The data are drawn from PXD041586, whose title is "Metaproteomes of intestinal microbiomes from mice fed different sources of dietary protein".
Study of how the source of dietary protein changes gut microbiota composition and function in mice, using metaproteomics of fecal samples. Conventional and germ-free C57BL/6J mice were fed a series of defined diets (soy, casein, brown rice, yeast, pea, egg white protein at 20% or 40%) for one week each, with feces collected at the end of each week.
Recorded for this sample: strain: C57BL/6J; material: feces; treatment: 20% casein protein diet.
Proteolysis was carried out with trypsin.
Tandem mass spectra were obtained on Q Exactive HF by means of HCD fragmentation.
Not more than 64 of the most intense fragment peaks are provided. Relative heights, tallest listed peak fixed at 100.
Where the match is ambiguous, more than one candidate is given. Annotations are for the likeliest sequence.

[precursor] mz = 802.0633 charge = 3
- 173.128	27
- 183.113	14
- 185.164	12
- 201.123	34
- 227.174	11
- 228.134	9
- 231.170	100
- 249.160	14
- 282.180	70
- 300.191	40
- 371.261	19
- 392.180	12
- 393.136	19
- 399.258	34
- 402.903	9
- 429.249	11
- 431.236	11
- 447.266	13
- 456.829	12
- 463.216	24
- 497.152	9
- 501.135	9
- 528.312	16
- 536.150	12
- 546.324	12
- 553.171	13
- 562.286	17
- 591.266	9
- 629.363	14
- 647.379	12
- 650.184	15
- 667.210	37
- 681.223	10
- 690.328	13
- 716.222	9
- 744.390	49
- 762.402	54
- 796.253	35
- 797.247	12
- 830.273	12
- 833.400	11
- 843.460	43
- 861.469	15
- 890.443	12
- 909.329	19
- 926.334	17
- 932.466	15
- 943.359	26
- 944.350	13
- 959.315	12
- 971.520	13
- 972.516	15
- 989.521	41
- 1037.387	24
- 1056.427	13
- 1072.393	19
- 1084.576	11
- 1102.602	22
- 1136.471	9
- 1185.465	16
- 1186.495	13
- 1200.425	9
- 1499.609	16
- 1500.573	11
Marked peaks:
y2	231.170
b3-H2O	282.180
b7	762.402
b7-H2O	744.390
b8-H2O	843.460
b9	989.521
b3	300.191
b2	201.123
b4	399.258
a2	173.128
int VFTD	463.216
b10	1102.602
a4	371.261
b5-H2O	528.312
b8	861.469
b9-H2O M+1	972.516
b2-H2O	183.113
b6-H2O	629.363
int C(cam)NYD	553.171
b9-H2O	971.520
int DYI	392.180
b5	546.324
b6	647.379
int IL	227.174
int VQ	228.134
Likeliest peptide: VTVVFTDVQLEGGC(cam)NYDYILV
Chance of being right: 0.99
Chemical formula: C109H166N24O35S; Theoretical neutral mass: 2403.1668 Da; Error: +0.5 ppm; Explained intensity: 56%; Bonds covered: 10 of 20; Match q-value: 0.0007; Measured neutral mass: 2403.168 Da; Cleavage: one end was not made by the enzyme; Residues whose order the peaks leave open: V1-T2, E11-I19, L20-V21